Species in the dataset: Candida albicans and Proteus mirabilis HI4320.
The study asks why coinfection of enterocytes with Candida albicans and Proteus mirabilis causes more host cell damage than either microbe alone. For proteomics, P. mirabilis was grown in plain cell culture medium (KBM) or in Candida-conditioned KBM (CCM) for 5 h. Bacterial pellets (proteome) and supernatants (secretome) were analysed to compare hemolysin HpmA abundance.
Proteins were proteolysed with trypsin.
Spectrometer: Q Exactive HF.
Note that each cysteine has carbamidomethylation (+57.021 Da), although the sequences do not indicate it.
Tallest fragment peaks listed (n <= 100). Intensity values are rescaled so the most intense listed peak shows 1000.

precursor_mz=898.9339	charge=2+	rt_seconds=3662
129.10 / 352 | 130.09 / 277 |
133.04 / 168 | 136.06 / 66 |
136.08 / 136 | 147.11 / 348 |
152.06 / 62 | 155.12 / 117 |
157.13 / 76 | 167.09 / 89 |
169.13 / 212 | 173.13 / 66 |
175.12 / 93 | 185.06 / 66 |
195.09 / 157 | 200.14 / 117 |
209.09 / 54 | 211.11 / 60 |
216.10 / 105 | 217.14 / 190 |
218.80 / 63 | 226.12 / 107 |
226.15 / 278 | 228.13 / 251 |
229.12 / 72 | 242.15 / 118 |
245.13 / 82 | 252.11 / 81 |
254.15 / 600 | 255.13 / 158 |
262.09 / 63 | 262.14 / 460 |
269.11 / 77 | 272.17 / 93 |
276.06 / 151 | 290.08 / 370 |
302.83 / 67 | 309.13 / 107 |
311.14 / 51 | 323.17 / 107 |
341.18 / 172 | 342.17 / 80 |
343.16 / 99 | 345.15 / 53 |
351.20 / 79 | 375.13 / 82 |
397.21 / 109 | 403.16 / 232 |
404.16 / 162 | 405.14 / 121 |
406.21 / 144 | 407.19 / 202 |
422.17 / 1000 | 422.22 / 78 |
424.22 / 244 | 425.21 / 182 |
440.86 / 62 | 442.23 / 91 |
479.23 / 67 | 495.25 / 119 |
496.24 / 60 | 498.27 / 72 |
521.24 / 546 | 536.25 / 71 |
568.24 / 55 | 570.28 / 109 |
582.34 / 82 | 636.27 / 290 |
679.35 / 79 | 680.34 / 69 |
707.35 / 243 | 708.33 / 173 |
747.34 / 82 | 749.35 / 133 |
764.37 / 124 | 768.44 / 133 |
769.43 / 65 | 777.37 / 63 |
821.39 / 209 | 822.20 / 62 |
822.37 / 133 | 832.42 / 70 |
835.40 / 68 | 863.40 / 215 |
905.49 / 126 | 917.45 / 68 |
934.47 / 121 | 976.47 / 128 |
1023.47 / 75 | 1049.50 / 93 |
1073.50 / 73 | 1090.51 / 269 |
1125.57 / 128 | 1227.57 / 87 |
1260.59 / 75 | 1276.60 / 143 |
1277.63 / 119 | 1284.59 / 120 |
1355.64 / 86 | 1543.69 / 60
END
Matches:
- (+26)-INSTAGHNLNLDVCDK (90%)
Mods: an acetaldehyde adduct on the N-terminus
Share of listed intensity explained: 62%
From protein: Large ribosomal subunit protein bL31 (rpmE, B4F176)
Residues: 24-39
Neutral mass: 1795.853 Da
Annotation:
- 147.11: y1
- 262.14: y2
- 422.17: y3
- 521.24: y4
- 636.27: y5
- 749.35: y6
- 863.40: y7
- 976.47: y8
- 1090.51: y9
- 1227.57: y10
- 1284.59: y11
- 1355.64: y12
- 1543.69: y14
- 254.15: b2
- 341.18: b3
- 442.23: b4
- 570.28: b6
- 707.35: b7
- 821.39: b8
- 934.47: b9
- 1276.60: b12
- 129.10: y1-H2O
- 130.09: y1-NH3
- 404.16: y3-H2O
- 405.14: y3-NH3
- 1073.50: y9-NH3
- 323.17: b3-H2O
- 424.22: b4-H2O
- 425.21: b4-NH3
- 495.25: b5-H2O
- 496.24: b5-NH3
- 917.45: b9-NH3
- 679.35: b13-H2O++
- 226.15: a2
- 167.09: internal-GH-CO
- 195.09: internal-GH
- 200.14: internal-NL-CO
- 228.13: internal-NL
- 229.12: internal-LD
- 252.11: internal-HN
- 276.06: internal-CD
- 309.13: internal-GHN
- 342.17: internal-NLN
- 343.16: internal-NLD
- 479.23: internal-HNLN
- 133.04: immonium C(cam)